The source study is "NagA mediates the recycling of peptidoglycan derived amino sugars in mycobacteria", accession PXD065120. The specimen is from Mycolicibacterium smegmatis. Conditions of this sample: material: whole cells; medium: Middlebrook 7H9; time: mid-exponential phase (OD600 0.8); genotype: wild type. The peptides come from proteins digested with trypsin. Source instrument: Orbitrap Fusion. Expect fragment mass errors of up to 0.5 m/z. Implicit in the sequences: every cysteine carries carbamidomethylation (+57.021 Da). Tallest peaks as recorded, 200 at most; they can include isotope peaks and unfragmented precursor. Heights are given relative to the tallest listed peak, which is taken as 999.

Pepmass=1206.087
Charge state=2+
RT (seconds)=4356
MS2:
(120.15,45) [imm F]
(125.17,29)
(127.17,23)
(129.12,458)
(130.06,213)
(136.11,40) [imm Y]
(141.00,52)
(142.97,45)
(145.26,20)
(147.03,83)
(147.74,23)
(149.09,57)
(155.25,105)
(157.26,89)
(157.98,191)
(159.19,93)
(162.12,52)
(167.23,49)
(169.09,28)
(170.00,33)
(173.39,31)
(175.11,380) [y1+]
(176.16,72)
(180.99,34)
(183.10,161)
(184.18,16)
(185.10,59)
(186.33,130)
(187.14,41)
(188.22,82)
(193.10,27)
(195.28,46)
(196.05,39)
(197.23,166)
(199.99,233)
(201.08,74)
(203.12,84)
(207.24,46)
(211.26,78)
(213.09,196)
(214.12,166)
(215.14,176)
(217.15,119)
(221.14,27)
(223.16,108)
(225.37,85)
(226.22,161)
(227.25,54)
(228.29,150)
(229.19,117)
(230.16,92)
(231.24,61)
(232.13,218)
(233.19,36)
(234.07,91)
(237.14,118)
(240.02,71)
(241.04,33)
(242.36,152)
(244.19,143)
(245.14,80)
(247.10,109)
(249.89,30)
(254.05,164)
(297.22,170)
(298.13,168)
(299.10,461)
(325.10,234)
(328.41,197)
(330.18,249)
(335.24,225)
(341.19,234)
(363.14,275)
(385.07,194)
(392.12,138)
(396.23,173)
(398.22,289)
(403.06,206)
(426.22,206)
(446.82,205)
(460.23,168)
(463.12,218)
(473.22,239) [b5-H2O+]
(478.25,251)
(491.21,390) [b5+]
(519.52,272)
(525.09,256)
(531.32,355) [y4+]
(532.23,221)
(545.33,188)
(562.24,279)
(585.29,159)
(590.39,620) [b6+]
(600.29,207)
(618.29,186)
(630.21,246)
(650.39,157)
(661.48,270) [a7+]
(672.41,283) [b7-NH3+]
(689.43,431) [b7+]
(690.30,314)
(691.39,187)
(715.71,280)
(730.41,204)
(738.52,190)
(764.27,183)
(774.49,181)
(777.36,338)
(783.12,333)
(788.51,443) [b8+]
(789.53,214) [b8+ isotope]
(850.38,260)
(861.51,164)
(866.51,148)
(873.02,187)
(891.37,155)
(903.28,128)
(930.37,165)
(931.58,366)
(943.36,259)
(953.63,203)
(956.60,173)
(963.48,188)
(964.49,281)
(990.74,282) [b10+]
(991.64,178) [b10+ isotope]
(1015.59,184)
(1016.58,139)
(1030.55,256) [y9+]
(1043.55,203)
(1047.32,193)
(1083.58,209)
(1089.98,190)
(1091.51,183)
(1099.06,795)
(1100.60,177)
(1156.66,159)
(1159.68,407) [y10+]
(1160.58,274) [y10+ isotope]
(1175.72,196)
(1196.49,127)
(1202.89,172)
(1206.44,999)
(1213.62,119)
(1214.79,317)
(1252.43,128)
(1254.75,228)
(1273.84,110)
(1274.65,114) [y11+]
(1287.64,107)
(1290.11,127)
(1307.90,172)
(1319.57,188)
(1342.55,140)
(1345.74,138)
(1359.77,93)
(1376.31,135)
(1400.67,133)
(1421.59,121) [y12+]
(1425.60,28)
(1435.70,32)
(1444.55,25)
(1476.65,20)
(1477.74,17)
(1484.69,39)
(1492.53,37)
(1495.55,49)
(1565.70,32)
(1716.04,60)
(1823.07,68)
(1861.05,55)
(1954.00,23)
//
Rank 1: KYGAAVVVMAFDEQGQADNLER [high, 90%]
Mods: none; Bond coverage: 10 of 21; From protein: Methionine synthase (metH, A0QZX6); Neutral mass: 2410.159 Da; Stretches of unproven order: K1-A5, M9-A10, Q14-D18, N19-E21